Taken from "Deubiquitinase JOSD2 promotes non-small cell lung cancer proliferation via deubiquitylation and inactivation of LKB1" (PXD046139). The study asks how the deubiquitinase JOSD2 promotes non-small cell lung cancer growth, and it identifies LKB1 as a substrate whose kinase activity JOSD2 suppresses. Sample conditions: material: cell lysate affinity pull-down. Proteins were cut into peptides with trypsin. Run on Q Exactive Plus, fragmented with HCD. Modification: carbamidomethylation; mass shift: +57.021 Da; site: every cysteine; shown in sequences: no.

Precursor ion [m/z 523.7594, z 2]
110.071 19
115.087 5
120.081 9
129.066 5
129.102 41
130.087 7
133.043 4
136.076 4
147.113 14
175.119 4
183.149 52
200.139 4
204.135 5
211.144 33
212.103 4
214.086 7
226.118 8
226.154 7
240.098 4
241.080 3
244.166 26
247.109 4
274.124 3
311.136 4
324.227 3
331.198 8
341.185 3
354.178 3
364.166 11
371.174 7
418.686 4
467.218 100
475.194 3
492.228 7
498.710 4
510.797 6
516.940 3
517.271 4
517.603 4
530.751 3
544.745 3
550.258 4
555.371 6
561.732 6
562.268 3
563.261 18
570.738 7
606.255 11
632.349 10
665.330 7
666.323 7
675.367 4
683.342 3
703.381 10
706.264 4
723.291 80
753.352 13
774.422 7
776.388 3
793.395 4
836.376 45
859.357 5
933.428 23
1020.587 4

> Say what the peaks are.
129.102: y1-H2O+, 130.087: y1-NH3+, 133.043: immonium C(cam), 147.113: y1+, 183.149: a2+, 204.135: y2+, 211.144: b2+, 274.124: int IC, 324.227: b3+, 364.166: y3+, 371.174: int PIC, 467.218: y8++, 475.194: y4-NH3+, 492.228: y4+, 563.261: y5+, 666.323: b6-NH3+, 706.264: y6-NH3+, 723.291: y6+, 836.376: y7+, 933.428: y8+

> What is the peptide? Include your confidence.
LPICAQCGK
Conf.: almost certain